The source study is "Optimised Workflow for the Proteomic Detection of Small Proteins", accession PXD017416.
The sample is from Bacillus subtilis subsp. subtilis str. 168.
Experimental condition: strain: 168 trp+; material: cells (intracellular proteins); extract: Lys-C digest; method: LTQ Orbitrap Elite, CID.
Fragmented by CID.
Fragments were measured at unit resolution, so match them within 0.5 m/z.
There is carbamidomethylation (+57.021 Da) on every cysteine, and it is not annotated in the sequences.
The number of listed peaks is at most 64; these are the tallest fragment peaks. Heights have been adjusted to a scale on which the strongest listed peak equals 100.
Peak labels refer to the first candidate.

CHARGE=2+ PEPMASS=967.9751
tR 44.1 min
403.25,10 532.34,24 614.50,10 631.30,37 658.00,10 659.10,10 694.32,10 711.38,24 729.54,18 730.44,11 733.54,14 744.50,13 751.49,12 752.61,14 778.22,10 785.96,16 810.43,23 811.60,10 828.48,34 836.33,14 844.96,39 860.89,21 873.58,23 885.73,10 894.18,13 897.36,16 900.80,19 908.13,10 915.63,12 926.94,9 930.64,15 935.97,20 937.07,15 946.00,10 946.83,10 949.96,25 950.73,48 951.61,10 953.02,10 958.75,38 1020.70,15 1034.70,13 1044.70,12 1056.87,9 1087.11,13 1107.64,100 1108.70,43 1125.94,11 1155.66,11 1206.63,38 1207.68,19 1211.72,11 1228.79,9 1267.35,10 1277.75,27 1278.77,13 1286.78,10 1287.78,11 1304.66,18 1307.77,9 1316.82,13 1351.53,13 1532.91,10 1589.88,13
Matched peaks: -
Candidate sequences: unknown
Observed mass: 1933.936 Da